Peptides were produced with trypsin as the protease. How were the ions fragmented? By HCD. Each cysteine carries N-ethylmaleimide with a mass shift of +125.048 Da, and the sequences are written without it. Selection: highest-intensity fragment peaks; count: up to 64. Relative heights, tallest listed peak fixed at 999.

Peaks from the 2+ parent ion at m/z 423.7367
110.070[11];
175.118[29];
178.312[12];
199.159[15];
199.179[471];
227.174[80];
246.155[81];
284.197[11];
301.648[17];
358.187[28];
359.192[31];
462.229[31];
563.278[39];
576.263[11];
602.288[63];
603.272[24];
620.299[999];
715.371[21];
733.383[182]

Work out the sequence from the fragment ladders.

Precursor (2+) at m/z 423.7367: neutral mass 845.459 Da.

Beginning at water plus a proton (19.018), read the y ions from the C-terminus:
y1 175.118: +156.100 = R
y2 246.155: +71.037 = A
y4 462.229: +216.074 = maybe D + T, or E + S; order not shown
y5 563.278: +101.049 = T
y6 620.299: +57.021 = G
y7 733.383: +113.084 = L/I
From the last y ion to the whole peptide (MH+): 113.08 = L/I

The b ions, taken from the N-terminus, build up from a proton (1.007):
b2 227.174: +226.167 = a gap consistent with L/I + L/I
b3 284.197: +57.023 = G

These singly charged ions give only part of the sequence: LLGT<216.074>AR. Mass does not tell L from I, so L stands for either.

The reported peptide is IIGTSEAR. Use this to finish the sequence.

SE weighs 216.075, for the gap of 216.074.
Calculated mass 845.461 Da; observed 845.459 Da.

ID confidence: very high
Fragment assignments: {"175.118": "y1", "199.179": "a2", "227.174": "b2", "246.155": "y2", "284.197": "b3", "301.648": "y6-H2O²⁺", "358.187": "y7-H2O²⁺", "359.192": "int IGTS", "462.229": "y4", "563.278": "y5", "602.288": "y6-H2O", "603.272": "y6-NH3", "620.299": "y6", "715.371": "y7-H2O", "733.383": "y7"}